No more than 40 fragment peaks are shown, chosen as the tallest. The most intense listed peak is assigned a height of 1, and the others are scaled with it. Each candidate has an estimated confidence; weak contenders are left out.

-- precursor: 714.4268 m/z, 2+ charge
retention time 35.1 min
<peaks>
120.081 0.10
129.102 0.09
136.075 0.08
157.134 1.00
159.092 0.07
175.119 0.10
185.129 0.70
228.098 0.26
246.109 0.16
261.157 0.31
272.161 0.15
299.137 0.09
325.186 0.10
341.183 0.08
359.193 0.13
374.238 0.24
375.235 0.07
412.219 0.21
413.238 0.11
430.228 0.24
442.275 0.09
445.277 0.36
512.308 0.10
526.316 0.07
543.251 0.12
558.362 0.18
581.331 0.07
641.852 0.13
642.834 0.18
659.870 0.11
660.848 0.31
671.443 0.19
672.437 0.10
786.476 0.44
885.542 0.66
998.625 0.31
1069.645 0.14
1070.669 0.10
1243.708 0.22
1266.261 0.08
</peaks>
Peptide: AISSAIVDLIALGGK, probability 0.99
Elemental formula: C64H114N16O20
Calculated monoisotopic mass: 1426.8395 Da
Precursor error: -0.3 ppm
Share of listed intensity explained: 73%
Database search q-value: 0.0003
Neutral mass: 1426.839 Da
Order not shown by the fragments: A1-I2, G13-K15
Fragment matches: 261.157 y3, 374.238 y4, 445.277 y5, 558.362 y6, 671.443 y7, 786.476 y8, 885.542 y9, 998.625 y10, 1243.708 y13, 185.129 b2, 272.161 b3, 359.193 b4, 430.228 b5, 129.102 y1-H2O, 341.183 b4-H2O, 412.219 b5-H2O, 157.134 a2, 228.098 internal SSA-H2O, 246.109 internal SSA, 413.238 internal DLIA

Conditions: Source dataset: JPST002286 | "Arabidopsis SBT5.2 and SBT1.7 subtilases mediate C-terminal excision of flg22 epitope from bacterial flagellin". Conditions of this sample: organism: Arabidopsis thaliana; strain: Columbia; material: native 2D gel piece of submerged culture medium; genotype: wild type; medium: B5 liquid medium with 1% sucrose; extract: in-gel Lys-C/trypsin digest. Proteolytic enzyme: trypsin. Run on Q Exactive, fragmented with HCD.